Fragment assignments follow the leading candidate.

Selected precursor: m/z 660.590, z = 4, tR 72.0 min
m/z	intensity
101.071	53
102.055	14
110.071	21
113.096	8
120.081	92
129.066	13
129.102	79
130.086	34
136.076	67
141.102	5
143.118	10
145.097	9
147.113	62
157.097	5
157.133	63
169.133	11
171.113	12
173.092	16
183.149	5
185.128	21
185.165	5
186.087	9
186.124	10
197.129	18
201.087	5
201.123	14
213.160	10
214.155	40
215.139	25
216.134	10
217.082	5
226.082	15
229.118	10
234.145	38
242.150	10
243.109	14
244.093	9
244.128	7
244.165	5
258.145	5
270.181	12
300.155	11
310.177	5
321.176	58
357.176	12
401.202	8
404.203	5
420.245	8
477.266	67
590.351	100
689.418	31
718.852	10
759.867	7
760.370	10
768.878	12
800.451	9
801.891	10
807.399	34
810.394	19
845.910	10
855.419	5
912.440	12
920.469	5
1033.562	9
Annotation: 147.11 = y1 +K; 234.15 = y2 +S; 321.18 = y3 +S; 420.25 = y4 +V; 477.27 = y5 +G; 590.35 = y6 +L; 689.42 = y7 +V; 129.07 = b1 +[Carbamidomethyl]-A; 242.15 = b2 +L; 357.18 = b3 +D; 768.88 = b13(2+); 129.10 = y1-H2O; 130.09 = y1-NH3; 216.13 = y2-H2O; 800.45 = y8-NH3; 759.87 = b13-H2O(2+); 760.37 = b13-NH3(2+); 810.39 = b14-H2O(2+); 845.91 = b15-H2O(2+); 101.07 = a1; 214.16 = a2; 143.12 = int LG-CO; 145.10 = int TA-CO; 157.10 = int GV; 171.11 = int LG; 173.09 = int TA; 185.17 = int VL-CO; 186.09 = int AN; 201.12 = int LD-CO; 213.16 = int VL; 217.08 = int DT; 229.12 = int LD; 243.11 = int NQ; 244.13 = int GVS; 270.18 = int VLG; 102.06 = immonium E; 120.08 = immonium F
Match: [Carbamidomethyl]-ALDTC[Carbamidomethyl]KIERSGFTTANQVLGVSSK
Confidence: less likely
Lower-ranked matches: ALDTC[Carbamidomethyl]K[Carbamidomethyl]IERSGFTTANQVLGVSSK (less likely)
Localization is not certain.
Measured neutral mass: 2638.331 Da

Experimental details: Sample: Mus musculus. Sample details: fraction: SAX fraction pH 3. Enzyme: trypsin. The fragmentation method was HCD.